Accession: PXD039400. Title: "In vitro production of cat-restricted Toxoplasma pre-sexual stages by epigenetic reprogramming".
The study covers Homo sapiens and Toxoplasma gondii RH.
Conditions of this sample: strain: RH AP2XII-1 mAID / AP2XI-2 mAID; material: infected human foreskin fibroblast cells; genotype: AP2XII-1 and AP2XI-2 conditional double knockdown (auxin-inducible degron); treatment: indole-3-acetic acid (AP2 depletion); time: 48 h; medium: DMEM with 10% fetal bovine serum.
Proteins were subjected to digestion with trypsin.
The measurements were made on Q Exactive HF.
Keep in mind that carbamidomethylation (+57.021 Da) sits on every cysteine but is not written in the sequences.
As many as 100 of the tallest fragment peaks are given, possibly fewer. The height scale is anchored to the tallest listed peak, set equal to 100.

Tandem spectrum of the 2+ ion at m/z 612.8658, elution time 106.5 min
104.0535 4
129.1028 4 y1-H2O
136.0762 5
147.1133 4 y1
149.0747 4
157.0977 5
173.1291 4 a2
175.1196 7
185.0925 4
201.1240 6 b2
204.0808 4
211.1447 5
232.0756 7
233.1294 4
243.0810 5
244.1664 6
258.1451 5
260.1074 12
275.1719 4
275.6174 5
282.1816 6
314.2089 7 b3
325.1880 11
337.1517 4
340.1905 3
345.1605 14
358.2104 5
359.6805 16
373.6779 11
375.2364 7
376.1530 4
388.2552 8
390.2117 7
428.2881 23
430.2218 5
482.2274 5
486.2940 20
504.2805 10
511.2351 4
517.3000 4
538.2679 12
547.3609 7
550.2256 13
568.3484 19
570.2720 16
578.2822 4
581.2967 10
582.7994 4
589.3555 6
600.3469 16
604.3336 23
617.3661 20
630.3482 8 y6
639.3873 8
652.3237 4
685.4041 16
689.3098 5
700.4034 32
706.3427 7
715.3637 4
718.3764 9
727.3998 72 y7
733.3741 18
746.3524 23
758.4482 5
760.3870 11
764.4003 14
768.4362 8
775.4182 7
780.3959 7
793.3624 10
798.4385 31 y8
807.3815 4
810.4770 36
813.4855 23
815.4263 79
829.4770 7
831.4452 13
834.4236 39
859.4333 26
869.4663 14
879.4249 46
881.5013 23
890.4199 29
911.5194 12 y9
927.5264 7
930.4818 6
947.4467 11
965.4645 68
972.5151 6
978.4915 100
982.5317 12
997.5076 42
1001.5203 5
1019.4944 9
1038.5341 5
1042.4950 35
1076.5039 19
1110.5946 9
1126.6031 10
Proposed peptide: SLLLAPPSEAVK (90%)
Mods: none | Molecular formula: C56H97N13O17 | Precursor error: +3.7 ppm | Explained intensity: 10% | Backbone bonds with an ion: 6 of 11 | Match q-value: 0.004